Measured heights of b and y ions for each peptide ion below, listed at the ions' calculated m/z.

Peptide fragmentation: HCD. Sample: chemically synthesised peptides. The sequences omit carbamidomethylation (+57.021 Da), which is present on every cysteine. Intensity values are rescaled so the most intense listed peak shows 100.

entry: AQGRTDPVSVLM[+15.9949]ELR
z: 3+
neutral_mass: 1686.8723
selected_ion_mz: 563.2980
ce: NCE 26
mzs: [175.119,200.103,282.644,288.203,315.154,339.186,363.680,388.720,413.214,417.246,432.236,456.730,506.265,514.273,530.297,562.807,564.281,629.300,636.324,677.365,700.846,726.353,744.896,776.433,808.925,825.421,863.466,912.453,962.534,1011.522,1059.587,1124.606]
intensities: [8,9,3,9,9,33,39,12,31,15,18,28,11,1,9,6,60,29,3,75,3,31,22,22,1,28,100,14,2,13,3,2]
annotation: ["y(1)","b(2)","y(4)^2","y(2)","b(6)^2","y(5)^2","b(7)^2","y(6)^2","b(8)^2","y(3)","y(7)^2","b(9)^2","b(10)^2","b(5)","y(9)^2","b(11)^2","y(4)","b(6)","b(12)^2","y(5)","b(13)^2","b(7)","y(13)^2","y(6)","y(14)^2","b(8)","y(7)","b(9)","y(8)","b(10)","y(9)","b(11)"]

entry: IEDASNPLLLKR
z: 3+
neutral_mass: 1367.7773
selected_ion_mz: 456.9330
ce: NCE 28
mzs: [175.119,243.134,303.214,358.161,370.263,416.298,427.285,429.198,470.801,506.319,529.382,563.833,628.354,630.273,642.466,727.326,739.519,853.562,940.594,1011.631]
intensities: [11,30,8,5,23,16,14,1,21,30,31,100,76,7,8,1,77,14,12,3]
annotation: ["y(1)","b(2)","y(2)","b(3)","y(6)^2","y(3)","y(7)^2","b(4)","y(8)^2","y(9)^2","y(4)","y(10)^2","y(11)^2","b(6)","y(5)","b(7)","y(6)","y(7)","y(8)","y(9)"]

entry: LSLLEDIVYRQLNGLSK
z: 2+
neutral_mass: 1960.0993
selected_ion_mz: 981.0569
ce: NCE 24
mzs: [147.113,201.123,234.145,314.207,347.229,404.250,518.293,631.377,645.880,671.361,703.394,759.436,779.435,784.445,807.946,824.457,864.488,880.999,883.513,908.004,915.537,924.515,1078.600,1177.669,1202.678,1290.753,1405.780,1443.821,1534.822,1557.864,1614.885,1727.969,1815.001]
intensities: [17,15,100,16,17,66,41,25,37,61,14,24,19,21,24,17,14,32,14,25,34,23,60,49,19,61,31,44,26,36,16,51,21]
annotation: ["y(1)","b(2)","y(2)","b(3)","y(3)","y(4)","y(5)","y(6)","y(11)^2","b(6)","y(12)^2","y(7)","b(13)^2","b(7)","b(14)^2","y(14)^2","b(15)^2","y(15)^2","b(8)","b(16)^2","y(8)","y(16)^2","y(9)","y(10)","b(10)","y(11)","y(12)","b(12)","y(13)","b(13)","b(14)","b(15)","b(16)"]

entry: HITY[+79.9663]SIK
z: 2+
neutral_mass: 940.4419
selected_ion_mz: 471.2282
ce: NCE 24
mzs: [147.113,251.150,260.197,347.229,590.259,595.228,682.260,691.306,795.344,804.390]
intensities: [26,48,1,1,5,1,12,100,18,46]
annotation: ["y(1)","b(2)","y(2)","y(3)","y(4)","b(4)","b(5)","y(5)","b(6)","y(6)"]